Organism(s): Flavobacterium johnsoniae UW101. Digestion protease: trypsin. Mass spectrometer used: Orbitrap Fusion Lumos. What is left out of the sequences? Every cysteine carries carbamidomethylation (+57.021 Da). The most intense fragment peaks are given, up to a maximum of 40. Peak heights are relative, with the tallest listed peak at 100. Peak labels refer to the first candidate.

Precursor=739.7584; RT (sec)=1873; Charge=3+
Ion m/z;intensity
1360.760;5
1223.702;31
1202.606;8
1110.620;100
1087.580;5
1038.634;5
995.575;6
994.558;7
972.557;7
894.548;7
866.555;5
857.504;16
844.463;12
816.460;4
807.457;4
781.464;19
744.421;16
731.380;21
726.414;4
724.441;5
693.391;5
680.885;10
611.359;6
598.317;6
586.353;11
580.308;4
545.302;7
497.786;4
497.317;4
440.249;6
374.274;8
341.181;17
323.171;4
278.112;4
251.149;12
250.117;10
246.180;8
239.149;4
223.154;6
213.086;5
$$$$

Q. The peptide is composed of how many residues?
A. Number of residues: 20.

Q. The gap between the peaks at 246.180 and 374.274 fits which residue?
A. The observed gap, 128.094, agrees with the residue mass of lysine (K), 128.095.

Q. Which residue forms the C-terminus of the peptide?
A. K = lysine.

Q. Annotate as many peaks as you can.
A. y2 = 246.180, y3 = 374.274, y5 = 586.353, y7 = 744.421, y8 = 857.504, y9 = 994.558, y9^2 = 497.786, b4 = 497.317, b5 = 611.359, b6 = 724.441, b7 = 781.464, b8 = 894.548, b10 = 1110.620, b11 = 1223.702, b12 = 1360.760, b12^2 = 680.885, b15^2 = 816.460, y7-H2O = 726.414, b2-NH3 = 239.149, b15-H2O^2 = 807.457, a8 = 866.555, internal-PD = 213.086, internal-IH-CO = 223.154, internal-IH = 251.149, internal-PDK = 341.181, internal-PDKV = 440.249

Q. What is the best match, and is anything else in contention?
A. VRLQNLGITDIHLGTPDKVK
Probability correct: 99%

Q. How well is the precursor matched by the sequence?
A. By calculation the m/z is 739.7620, which means an error of -4.8 ppm.

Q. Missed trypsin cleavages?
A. The enzyme failed to cut after R2 and K18, giving a count of 2.